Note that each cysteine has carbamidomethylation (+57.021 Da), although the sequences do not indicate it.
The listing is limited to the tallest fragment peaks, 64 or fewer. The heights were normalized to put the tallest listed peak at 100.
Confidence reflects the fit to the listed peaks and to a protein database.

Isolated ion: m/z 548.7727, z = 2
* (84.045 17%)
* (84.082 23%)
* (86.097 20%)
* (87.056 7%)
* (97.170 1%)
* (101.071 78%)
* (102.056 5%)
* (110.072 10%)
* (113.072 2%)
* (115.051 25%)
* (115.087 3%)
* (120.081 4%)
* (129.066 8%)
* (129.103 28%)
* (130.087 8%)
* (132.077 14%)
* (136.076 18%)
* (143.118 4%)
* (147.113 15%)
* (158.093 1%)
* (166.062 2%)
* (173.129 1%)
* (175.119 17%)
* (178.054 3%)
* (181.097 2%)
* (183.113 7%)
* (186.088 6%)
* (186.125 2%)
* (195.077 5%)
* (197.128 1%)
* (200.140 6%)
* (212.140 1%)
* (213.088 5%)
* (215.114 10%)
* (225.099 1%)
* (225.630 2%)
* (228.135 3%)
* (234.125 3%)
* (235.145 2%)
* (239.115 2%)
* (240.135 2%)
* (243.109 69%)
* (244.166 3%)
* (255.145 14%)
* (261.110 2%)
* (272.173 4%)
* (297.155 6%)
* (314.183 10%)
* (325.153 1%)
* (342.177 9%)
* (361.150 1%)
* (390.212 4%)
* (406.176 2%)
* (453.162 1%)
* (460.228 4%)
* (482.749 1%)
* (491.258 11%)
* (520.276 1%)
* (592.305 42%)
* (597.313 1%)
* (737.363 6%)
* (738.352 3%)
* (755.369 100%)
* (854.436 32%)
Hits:
1) GGQVYTTNTR (confident)
Calculated mass: 1095.5309 Da | Precursor error: -0.0 ppm | Bonds covered: 7 of 9 | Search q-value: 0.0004 | Protein match: SEC24 homolog D, COPII coat complex component (Sec24d, Q6NXL1) | Position in protein: 279-288 | Protein's organism: Mus musculus | Neutral mass: 1095.531 Da | Order not shown by the fragments: N8-T9
Marked peaks: y6 = 755.369 | imm Q = 101.071 | b3 = 243.109 | y5 = 592.305 | y7 = 854.436 | b2 = 115.051 | imm Y = 136.076 | y1 = 175.119 | imm Q-NH3 = 84.045 | y4 = 491.258 | a4 = 314.183 | a3 = 215.114 | b4 = 342.177 | a2 = 87.056 | int. QV-CO = 200.140 | y6-H2O = 737.363 | int. GQ = 186.088 | y3 = 390.212 | int. QV = 228.135 | y1-NH3 = 158.093 | y8-H2O²⁺ = 482.749 | b3-H2O = 225.099 | b4-NH3 = 325.153

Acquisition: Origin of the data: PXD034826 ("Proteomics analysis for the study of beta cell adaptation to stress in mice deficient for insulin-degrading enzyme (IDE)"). The sample analysed here came from Mus musculus. Conditions of this sample: strain: NOD; material: pancreatic islets. Protease for the digest: trypsin. The mass spectrometer was timsTOF. These are deconvoluted peaks, so an ion of higher charge, the precursor included, can appear at its 1+ m/z.